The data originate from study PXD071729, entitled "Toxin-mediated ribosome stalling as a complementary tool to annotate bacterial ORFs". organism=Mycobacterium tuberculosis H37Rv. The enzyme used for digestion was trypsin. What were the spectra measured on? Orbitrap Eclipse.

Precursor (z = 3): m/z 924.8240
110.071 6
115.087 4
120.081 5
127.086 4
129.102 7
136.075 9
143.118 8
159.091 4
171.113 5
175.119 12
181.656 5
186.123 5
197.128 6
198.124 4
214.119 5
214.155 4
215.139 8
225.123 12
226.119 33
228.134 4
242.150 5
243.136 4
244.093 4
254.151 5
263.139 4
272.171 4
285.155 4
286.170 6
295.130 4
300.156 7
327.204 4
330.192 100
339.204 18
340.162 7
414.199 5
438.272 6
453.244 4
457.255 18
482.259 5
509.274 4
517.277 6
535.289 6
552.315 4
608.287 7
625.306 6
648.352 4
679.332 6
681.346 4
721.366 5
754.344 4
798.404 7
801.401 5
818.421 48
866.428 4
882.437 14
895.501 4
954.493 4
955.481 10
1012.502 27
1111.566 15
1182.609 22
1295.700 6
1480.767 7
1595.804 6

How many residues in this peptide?
28 residues.

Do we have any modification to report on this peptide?
Yes - deamidation on N12.

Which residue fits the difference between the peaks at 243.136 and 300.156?
The step is 57.020; glycine (G) has residue mass 57.021 and matches it.

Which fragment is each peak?
110.071: Imm-H | 175.119: y1 | 215.139: a2 | 225.123: b2-H2O | 228.134: int(AVG) | 242.150: int(GAI) | 243.136: b2 | 285.155: int(GLN) | 300.156: b3 | 327.204: int(IVN) | 339.204: int(PQI) | 340.162: int(NPQ) | 438.272: int(PQIV) | 453.244: int(LNPQ) | 509.274: b5-H2O | 552.315: int(PQIVN) | 608.287: y6 | 648.352: y13++ | 721.366: y7 | 798.404: y17++ | 801.401: y8-NH3 | 818.421: y8 | 954.493: y20++ | 955.481: y9 | 1012.502: y10 | 1111.566: y11 | 1182.609: y12 | 1295.700: y13 | 1480.767: y16 | 1595.804: y17

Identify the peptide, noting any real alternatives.
ELGLNPQIVNVN(deam)GGAIAVGHPLGMSGTR
Confidence in the match: confident, 98%

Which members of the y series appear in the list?
y1, y6, y7, y8, y9, y10, y11, y12, y13, y16, y17 and y20.